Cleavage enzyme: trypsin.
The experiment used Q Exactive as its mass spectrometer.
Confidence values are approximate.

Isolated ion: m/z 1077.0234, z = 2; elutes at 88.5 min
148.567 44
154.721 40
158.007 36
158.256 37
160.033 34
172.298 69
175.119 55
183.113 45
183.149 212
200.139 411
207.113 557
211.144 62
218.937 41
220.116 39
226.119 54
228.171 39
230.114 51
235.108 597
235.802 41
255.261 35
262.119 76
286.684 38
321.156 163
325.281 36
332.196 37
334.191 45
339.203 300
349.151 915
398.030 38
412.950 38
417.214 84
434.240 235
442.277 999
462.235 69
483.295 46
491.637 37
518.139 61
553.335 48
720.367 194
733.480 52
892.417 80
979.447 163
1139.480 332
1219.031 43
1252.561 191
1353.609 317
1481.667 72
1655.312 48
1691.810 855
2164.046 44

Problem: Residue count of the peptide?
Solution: Its length is 19 residues.

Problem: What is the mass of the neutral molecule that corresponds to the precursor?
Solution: Result 2152.032 Da; calc: (m/z − 1.00728) × 2.

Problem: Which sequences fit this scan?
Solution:
1) SFNIPLQTLC[Carbamidomethyl]SGDYDGPLR [99%]

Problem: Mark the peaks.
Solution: y4 (442.277) | b3 (349.151) | y15 (1691.810) | b2 (235.108) | a2 (207.113) | y10 (1139.480) | y12 (1353.609) | int PLQ (339.203) | a4 (434.240) | int IP-CO (183.149) | y6 (720.367) | y11 (1252.561) | y9 (979.447) | a3 (321.156) | y8 (892.417) | int FN (262.119) | y13 (1481.667) | b4 (462.235) | int IP (211.144) | y1 (175.119) | int QT (230.114) | int PLQTL (553.335)

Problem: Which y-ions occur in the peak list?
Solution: y1, y4, y6, y8, y9, y10, y11, y12, y13 and y15.

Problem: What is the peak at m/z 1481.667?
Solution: The annotation at m/z 1481.667 is y13, which stands for the last 13 residues (QTLCSGDYDGPLR), charge 1+.

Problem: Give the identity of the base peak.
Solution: It is y4 at m/z 442.277: the last 4 residues (GPLR), charge 1+.

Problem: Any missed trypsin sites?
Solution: Missed sites: 0.